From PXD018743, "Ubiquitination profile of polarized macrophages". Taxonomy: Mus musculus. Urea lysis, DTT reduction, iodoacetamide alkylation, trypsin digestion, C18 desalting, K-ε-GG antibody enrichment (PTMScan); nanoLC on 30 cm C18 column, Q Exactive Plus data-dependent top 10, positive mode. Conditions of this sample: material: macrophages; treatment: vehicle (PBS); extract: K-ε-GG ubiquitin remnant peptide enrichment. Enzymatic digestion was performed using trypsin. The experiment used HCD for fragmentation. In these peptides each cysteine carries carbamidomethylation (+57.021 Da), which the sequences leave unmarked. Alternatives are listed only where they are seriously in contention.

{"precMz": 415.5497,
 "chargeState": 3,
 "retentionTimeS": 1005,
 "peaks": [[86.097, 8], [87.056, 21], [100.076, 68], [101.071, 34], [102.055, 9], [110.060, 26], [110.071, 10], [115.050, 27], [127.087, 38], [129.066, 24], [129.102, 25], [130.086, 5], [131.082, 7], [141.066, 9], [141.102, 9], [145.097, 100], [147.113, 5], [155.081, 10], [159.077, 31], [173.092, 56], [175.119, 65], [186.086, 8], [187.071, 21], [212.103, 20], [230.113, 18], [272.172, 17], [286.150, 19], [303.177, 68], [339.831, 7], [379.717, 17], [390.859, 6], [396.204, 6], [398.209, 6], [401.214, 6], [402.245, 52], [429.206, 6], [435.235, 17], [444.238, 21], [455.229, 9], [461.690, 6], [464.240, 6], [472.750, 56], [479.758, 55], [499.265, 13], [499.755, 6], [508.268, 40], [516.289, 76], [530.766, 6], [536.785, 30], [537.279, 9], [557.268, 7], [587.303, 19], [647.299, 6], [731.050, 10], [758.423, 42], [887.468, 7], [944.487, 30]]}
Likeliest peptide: ATGAGEK[GG]NVQR
Reliability: 99%
Mods: a diglycine remnant of ubiquitin on K7
Elemental formula: C49H85N19O19
Monoisotopic mass: 1243.6269 Da
Mass error: +0.3 ppm
Matched intensity: 70%
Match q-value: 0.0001
Taxon: Mus musculus
Observed mass: 1243.627 Da
Order not fixed by the main ion series: none
Explained peaks:
immonium N	87.056
immonium Q	101.071
immonium E	102.055
internal GA	129.066
internal TG-CO	131.082
internal TG-H2O	141.066
a2	145.097
b2-H2O	155.081
internal TG	159.077
b2	173.092
y1	175.119
internal GAG	186.086
internal GE	187.071
b3-H2O	212.103
b3	230.113
y2-NH3	286.150
y2	303.177
y5++	379.717
y3	402.245
internal GEK[GG]	429.206
y6-H2O++	435.235
y6++	444.238
y7-NH3++	464.240
y7++	472.750
y4-NH3	499.265
y8-NH3++	499.755
y8++	508.268
y4	516.289
y10++	587.303
y5	758.423
y6	887.468
y7	944.487